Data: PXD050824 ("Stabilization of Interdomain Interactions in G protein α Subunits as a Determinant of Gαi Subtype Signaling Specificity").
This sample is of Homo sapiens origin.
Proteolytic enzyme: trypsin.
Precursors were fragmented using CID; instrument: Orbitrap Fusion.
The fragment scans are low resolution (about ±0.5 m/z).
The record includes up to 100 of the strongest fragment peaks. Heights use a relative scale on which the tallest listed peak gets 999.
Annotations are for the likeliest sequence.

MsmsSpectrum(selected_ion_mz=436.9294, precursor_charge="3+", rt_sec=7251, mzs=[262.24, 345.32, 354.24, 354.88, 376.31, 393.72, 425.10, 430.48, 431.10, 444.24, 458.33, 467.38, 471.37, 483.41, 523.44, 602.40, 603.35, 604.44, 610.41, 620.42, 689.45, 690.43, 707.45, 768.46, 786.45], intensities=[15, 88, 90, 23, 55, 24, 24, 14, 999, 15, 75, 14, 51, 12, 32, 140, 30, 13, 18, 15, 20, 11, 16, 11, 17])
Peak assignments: 431.10 parent-H2O 3+, 602.40 b3, 354.24 y4 2+, 345.32 y4-H2O 2+, 458.33 b6-H2O 2+, 376.31 y1, 471.37 b2, 523.44 y2, 603.35 b3 isotope, 393.72 b5 2+, 786.45 b5, 707.45 y4
Putative peptide: [TMT6plex]-LQMPSFK[TMT6plex], 99%
Modified residues: a TMT 6/10/11-plex tag on the N-terminus and a TMT 6/10/11-plex tag on K7
Calculated mass: 1307.7677 Da
Error: -1.0 ppm
Intensity explained: 89%
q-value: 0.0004
Protein match: Protein AHNAK2 (AHNAK2, Q8IVF2)
Organism: Homo sapiens
Order not shown by the fragments: L1-Q2, P4-S5